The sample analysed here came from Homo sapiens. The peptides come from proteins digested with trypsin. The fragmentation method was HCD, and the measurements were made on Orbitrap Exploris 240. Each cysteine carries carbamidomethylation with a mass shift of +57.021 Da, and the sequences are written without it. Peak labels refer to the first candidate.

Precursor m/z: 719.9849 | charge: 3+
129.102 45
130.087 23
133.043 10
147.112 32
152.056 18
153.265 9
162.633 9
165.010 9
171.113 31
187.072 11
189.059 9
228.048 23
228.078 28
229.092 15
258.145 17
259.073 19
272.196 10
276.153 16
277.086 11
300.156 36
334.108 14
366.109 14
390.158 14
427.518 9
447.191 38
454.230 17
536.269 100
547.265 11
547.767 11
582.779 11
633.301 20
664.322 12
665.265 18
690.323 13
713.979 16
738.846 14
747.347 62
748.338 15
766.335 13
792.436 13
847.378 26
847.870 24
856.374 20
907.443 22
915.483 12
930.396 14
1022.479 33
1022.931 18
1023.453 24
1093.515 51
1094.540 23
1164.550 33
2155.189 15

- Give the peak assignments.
  129.102  y1-H2O
130.087  y1-NH3
147.112  y1
171.113  b2
187.072  internal-GE
229.092  internal-NN
258.145  y2-H2O
259.073  internal-EM[Oxidation]-H2O
276.153  y2
277.086  internal-EM[Oxidation]
300.156  b3
334.108  internal-GEM[Oxidation]
366.109  internal-M[Oxidation]W[Dioxidation]
447.191  b4
454.230  y7++
536.269  y4
547.265  y9++
547.767  y9++ M+1
582.779  y10++
633.301  y11++
664.322  y5
665.265  b5
690.323  y12++
713.979  precursor-H2O+++
738.846  y13-NH3++
747.347  y13++
792.436  y6
847.378  y14-H2O++
847.870  y14-NH3++
856.374  y14++
907.443  y7
930.396  b8-CH4SO
1022.479  y8
1022.931  y17++
1093.515  y9
1164.550  y10

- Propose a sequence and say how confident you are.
  LGEM[Oxidation]W[Dioxidation]NNTAADDKQPYEK 0.90

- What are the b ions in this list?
  b2, b3, b4 and b5.